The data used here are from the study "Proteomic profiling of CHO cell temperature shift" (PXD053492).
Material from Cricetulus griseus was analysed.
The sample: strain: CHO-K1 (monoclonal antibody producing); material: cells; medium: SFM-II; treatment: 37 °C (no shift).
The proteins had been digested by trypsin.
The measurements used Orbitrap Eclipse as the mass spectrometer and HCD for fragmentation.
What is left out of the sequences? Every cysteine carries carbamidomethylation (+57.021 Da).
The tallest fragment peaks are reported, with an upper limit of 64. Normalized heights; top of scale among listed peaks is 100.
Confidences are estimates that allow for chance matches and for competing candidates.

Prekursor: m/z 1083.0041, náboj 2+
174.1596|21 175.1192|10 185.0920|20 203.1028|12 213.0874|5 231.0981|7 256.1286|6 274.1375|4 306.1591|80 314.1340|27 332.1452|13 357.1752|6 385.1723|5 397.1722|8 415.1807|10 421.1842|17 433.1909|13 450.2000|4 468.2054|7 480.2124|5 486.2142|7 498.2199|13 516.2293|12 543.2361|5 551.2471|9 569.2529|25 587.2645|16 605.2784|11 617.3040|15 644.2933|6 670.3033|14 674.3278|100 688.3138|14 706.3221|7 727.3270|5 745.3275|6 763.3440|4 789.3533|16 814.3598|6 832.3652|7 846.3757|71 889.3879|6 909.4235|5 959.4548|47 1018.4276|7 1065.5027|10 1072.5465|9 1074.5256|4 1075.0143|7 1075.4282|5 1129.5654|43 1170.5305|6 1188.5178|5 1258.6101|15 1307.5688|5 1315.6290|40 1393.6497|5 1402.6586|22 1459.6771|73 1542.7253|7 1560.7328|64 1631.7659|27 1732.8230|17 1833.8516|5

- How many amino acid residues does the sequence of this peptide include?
  22 residues long.

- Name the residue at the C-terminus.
  R, arginine.

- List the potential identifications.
  - TTETTATGSGEGLLGDGPVDMR (confident, 99%)

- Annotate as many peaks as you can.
  175.12 y1 | 185.09 b2-H2O | 203.10 b2 | 213.09 internal TE-H2O | 231.10 internal TE | 256.13 internal TTA-H2O | 274.14 internal TTA | 306.16 y2 | 314.13 b3-H2O | 332.15 b3 | 357.18 internal GEGL | 415.18 b4-H2O | 421.18 y3 | 433.19 b4 | 516.23 b5-H2O | 587.26 b6-H2O | 605.28 b6 | 617.30 y5 | 674.33 y6 | 688.31 b7-H2O | 706.32 b7 | 745.33 b8-H2O | 763.34 b8 | 789.35 y7 | 832.37 b9-H2O | 846.38 y8 | 889.39 b10-H2O | 959.45 y9 | 1018.43 b11-H2O | 1072.55 y10 | 1129.57 y11 | 1188.52 b13-H2O | 1258.61 y12 | 1315.63 y13 | 1402.66 y14 | 1459.68 y15 | 1542.73 y16-H2O | 1560.73 y16 | 1631.77 y17 | 1732.82 y18 | 1833.85 y19

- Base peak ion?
  Ion: y6. m/z: 674.3278. Corresponds to the last 6 residues (GPVDMR), charge 1+.

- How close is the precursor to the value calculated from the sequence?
  Calculated m/z: 1083.0050; error: -0.8 ppm.